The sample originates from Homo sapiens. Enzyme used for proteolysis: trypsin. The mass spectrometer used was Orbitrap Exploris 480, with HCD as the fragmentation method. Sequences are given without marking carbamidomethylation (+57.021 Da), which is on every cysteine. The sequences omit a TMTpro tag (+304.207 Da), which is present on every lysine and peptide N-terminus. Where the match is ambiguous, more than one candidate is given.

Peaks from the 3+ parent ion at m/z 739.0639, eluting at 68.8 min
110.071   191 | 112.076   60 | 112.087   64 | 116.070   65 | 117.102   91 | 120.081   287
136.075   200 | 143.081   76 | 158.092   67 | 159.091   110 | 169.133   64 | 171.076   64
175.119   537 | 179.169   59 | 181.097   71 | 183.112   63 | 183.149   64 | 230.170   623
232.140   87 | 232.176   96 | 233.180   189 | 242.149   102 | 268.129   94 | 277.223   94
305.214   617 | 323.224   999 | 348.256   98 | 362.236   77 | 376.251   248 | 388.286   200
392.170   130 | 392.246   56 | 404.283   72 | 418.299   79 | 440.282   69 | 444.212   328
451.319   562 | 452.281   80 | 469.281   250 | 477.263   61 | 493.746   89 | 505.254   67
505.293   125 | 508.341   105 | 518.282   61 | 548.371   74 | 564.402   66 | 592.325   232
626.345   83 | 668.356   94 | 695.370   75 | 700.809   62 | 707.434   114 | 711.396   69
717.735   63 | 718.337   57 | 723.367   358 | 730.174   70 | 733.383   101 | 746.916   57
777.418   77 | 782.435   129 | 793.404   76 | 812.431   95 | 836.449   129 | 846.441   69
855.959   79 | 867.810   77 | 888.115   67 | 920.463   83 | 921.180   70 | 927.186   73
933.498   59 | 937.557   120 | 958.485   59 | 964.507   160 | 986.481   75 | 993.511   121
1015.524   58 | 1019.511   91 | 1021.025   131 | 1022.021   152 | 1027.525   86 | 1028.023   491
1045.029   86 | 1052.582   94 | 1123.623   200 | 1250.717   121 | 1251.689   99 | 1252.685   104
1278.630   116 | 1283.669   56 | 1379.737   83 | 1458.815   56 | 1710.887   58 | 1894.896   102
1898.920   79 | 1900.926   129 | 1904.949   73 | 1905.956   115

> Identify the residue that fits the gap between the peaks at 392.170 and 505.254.
A difference of 113.084 is observed; it matches leucine or isoleucine (L/I), residue mass 113.084.

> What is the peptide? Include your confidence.
  AESMLQQADKLGCR [99%]

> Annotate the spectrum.
112.087  R-NH3 immonium
158.092  y1-NH3
175.119  y1
305.214  cleaved tag
348.256  a1
376.251  b1
392.170  y3
469.281  y5++
505.254  y4
505.293  b2
518.282  y6-NH3++
592.325  b3
626.345  y8++
695.370  a4
723.367  b4
733.383  prec-NH3+++
746.916  y10++
812.431  y11++
836.449  b5
920.463  y13++
937.557  y5
964.507  b6
1052.582  y6
1123.623  y7
1278.630  b9
1379.737  y9
1710.887  y12

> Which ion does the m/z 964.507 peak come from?
The peak at m/z 964.507 comes from b6, that is, the first 6 residues (AESMLQ), charge 1+.